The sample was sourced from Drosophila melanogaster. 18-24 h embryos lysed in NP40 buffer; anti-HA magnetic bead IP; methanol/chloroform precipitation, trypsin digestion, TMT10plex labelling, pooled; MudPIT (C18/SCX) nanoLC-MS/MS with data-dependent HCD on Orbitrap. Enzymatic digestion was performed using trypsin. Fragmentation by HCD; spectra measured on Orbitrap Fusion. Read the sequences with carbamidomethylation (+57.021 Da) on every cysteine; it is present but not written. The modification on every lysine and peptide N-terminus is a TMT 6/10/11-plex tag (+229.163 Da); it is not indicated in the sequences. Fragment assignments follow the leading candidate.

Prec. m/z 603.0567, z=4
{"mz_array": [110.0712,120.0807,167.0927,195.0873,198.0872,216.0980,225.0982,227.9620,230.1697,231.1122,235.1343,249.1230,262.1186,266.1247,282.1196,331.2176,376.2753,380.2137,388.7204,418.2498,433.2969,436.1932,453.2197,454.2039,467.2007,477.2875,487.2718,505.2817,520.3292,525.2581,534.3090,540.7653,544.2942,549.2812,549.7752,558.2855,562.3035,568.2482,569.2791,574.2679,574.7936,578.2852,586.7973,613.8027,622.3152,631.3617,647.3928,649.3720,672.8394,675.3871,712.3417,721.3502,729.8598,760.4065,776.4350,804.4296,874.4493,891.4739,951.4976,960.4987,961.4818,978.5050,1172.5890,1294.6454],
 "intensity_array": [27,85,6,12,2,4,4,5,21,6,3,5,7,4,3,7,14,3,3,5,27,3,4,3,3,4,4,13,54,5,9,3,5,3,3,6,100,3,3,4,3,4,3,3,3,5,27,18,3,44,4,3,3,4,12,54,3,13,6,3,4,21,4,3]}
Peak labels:
- y1, 376.2753
- y2, 433.2969
- y3, 520.3292
- y4, 649.3720
- y6, 891.4739
- y7, 978.5050
- y8++, 558.2855
- y9, 1172.5890
- y9++, 586.7973
- y10++, 622.3152
- y11++, 672.8394
- y12++, 729.8598
- b1, 331.2176
- b2, 418.2498
- b3, 505.2817
- b4, 562.3035
- b5, 675.3871
- b6, 804.4296
- b7, 951.4976
- b11, 1294.6454
- y4-H2O, 631.3617
- y5-NH3, 760.4065
- y5-H2O++, 380.2137
- y6-NH3, 874.4493
- y7-H2O, 960.4987
- y7-NH3, 961.4818
- y8-H2O++, 549.2812
- y8-NH3++, 549.7752
- y9-NH3++, 578.2852
- y10-NH3++, 613.8027
- y12-NH3++, 721.3502
- b3-H2O, 487.2718
- b4-H2O, 544.2942
- a3, 477.2875
- a4, 534.3090
- a5, 647.3928
- a6, 776.4350
- int. GH-CO, 167.0927
- int. GH, 195.0873
- int. NT-H2O, 198.0872
- int. NT, 216.0980
- int. HS, 225.0982
- int. FN, 262.1186
- int. AGH, 266.1247
- int. GHS, 282.1196
- int. HSNQ, 467.2007
- imm. H, 110.0712
- imm. F, 120.0807
- cleaved tag, 230.1697
Peptide: TSSGIEFNTAGHSNQESGK (prob. 99%)
Mass error: +0.1 ppm; Share of listed intensity explained: 93%; Backbone bonds with an ion: 17 of 18; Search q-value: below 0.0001; From protein: Voltage-dependent anion-selective channel (porin, Q94920); Neutral mass: 2408.198 Da; Residues the ladder does not order: N14-Q15